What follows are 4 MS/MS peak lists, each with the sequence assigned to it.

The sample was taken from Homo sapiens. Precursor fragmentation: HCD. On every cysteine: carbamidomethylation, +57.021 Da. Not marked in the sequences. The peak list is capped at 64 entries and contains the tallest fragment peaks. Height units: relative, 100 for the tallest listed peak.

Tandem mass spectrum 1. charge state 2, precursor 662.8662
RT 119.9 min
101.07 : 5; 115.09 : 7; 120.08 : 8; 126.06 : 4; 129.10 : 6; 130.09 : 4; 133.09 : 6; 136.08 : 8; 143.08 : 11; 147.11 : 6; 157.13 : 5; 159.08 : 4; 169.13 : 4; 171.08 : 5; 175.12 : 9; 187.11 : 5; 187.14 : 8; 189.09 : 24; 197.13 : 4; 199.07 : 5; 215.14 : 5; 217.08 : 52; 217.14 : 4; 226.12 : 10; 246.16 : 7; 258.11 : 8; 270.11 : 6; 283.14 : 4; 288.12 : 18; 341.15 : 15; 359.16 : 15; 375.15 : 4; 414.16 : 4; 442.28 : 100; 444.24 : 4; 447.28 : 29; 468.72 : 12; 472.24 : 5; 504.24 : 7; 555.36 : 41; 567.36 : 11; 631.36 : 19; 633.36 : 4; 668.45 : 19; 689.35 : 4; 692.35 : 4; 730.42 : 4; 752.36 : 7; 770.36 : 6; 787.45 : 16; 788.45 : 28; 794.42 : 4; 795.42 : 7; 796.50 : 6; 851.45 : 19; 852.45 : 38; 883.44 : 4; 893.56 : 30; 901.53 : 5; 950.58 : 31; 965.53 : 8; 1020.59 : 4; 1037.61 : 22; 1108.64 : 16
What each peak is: y2 = 246.16, y4 = 442.28, y5 = 555.36, y6 = 668.45, y7 = 796.50, y8 = 893.56, y8(2+) = 447.28, y9 = 950.58, y10 = 1037.61, y11 = 1108.64, b2 = 217.08, b3 = 288.12, b4 = 375.15, b8 = 770.36, y10-17 = 1020.59, b2-18 = 199.07, b3-18 = 270.11, b5-18 = 414.16, b8-18 = 752.36, a2 = 189.09, internal AS = 159.08, internal PV-28 = 169.13, internal PV = 197.13, internal PQ = 226.12, internal GPQ = 283.14, Q immonium = 101.07
Matches:
  SEASGPQLLPVRA - 99%
Modifications: none | Chemical formula: C57H97N17O19 | Monoisotopic mass: 1323.7147 Da | Organism: Homo sapiens | Observed mass: 1323.718 Da

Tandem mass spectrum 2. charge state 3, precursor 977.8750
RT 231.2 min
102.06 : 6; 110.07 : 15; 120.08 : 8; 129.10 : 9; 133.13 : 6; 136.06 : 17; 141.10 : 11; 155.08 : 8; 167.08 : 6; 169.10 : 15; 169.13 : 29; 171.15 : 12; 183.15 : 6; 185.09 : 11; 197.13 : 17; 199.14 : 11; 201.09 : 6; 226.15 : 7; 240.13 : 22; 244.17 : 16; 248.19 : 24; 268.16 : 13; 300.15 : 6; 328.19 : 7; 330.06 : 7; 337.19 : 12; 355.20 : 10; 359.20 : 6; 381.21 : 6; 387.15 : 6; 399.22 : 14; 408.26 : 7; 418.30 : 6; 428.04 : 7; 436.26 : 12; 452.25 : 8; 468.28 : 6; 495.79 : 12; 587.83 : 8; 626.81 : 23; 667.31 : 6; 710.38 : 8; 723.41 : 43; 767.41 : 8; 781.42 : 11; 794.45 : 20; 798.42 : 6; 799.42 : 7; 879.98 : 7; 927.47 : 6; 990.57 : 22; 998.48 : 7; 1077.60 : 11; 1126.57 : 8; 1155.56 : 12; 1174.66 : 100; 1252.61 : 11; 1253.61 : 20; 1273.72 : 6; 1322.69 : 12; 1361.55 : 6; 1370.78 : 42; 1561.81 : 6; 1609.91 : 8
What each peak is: y3 = 359.20, y7 = 723.41, y8 = 794.45, y10 = 990.57, y10(2+) = 495.79, y11 = 1077.60, y12 = 1174.66, y12(2+) = 587.83, y13 = 1273.72, y14 = 1370.78, y17 = 1609.91, b3 = 268.16, b4 = 355.20, b5 = 468.28, b10 = 998.48, b11 = 1126.57, b13 = 1322.69, b14(2+) = 710.38, b16 = 1561.81, b16(2+) = 781.42, b4-18 = 337.19, a2 = 183.15, internal PA-28 = 141.10, internal PG = 155.08, internal PS-18 = 167.08, internal PA = 169.10, internal PV-28 = 169.13, internal PS = 185.09, internal PV = 197.13, internal KP = 226.15, internal PAA = 240.13, internal PVPS = 381.21, internal PVPAA = 436.26, internal PSPVA = 452.25, E immonium = 102.06
Matches:
  LPGSLGQSEEKPVPAAPVPSPVAPAPVPSR - 99%
Modifications: none | Chemical formula: C132H215N35O40 | Monoisotopic mass: 2930.5866 Da | Organism: Homo sapiens | Observed mass: 2930.603 Da

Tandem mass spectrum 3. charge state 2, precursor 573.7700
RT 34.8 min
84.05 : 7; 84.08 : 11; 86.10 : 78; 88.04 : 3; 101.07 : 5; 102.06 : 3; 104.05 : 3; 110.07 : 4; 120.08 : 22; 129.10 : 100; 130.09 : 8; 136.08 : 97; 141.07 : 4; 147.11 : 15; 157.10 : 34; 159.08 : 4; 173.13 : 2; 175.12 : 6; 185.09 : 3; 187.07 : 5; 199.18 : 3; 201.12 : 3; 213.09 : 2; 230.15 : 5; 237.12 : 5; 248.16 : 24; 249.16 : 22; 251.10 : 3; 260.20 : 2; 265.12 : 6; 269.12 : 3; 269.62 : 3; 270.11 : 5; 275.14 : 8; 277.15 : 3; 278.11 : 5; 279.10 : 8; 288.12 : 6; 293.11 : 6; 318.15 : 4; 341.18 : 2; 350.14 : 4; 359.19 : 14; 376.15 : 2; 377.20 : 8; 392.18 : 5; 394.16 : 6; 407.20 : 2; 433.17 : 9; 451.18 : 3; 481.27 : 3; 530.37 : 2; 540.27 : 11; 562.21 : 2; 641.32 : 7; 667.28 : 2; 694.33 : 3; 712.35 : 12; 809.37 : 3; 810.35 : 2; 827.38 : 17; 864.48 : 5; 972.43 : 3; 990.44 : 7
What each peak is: y1 = 147.11, y2 = 248.16, y3 = 377.20, y4 = 540.27, y5 = 641.32, y6 = 712.35, y7 = 827.38, y8 = 990.44, b1 = 157.10, y1-17 = 130.09, y2-18 = 230.15, y3-18 = 359.19, y7-18 = 809.37, y7-17 = 810.35, y8-18 = 972.43, a1 = 129.10, a3 = 407.20, internal DA-28 = 159.08, internal DA = 187.07, internal TY-28 = 237.12, internal YD-28 = 251.10, internal TY = 265.12, internal DAT-18 = 270.11, internal YD = 279.10, internal DAT = 288.12, internal YE = 293.11, internal TYE = 394.16, internal YDAT = 451.18, E-18 immonium = 84.05, K-17 immonium = 84.08, L/I immonium = 86.10, D immonium = 88.04, E immonium = 102.06, Y immonium = 136.08
Matches:
  (+43.01)-LYDATYETK - 99%
Modifications: carbamylation on the N-terminus | Chemical formula: C51H75N11O19 | Monoisotopic mass: 1145.5241 Da | Observed mass: 1145.525 Da

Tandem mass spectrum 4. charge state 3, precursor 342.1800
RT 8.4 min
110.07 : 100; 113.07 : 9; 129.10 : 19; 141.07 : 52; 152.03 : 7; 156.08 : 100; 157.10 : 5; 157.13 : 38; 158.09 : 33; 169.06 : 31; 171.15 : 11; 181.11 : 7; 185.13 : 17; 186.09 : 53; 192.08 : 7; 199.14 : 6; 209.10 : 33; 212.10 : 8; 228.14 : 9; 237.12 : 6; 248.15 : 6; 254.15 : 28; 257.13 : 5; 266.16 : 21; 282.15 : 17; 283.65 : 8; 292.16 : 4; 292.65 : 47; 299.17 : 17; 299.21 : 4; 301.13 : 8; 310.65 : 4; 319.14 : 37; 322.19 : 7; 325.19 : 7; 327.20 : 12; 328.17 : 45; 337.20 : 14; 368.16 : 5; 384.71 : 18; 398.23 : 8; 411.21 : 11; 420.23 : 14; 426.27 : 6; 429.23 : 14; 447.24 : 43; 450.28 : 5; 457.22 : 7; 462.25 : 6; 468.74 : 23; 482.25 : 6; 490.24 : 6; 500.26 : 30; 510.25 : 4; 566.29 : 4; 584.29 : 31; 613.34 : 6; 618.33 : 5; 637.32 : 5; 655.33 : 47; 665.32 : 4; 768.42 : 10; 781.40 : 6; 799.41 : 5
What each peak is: y1 = 156.08, y2 = 319.14, y3 = 447.24, y4 = 584.29, y4(2+) = 292.65, y5 = 655.33, y5(2+) = 328.17, y6 = 768.42, y6(2+) = 384.71, y7(2+) = 420.23, b2 = 186.09, b3 = 257.13, y2-18 = 301.13, y3-18 = 429.23, y4-18 = 566.29, y8-17(2+) = 468.74, b2-17 = 169.06, a2 = 158.09, internal AL-28 = 157.13, internal AH-28 = 181.11, internal AL = 185.13, internal AH = 209.10, internal HK = 266.16, internal NAL = 299.17, internal LAH = 322.19, internal AHK = 337.20, internal LAHK = 450.28, internal AHKY = 500.26, H immonium = 110.07
Matches:
  ANALAHKYH - 90%
Modifications: none | Chemical formula: C46H69N15O12 | Monoisotopic mass: 1023.5250 Da | Observed mass: 1023.518 Da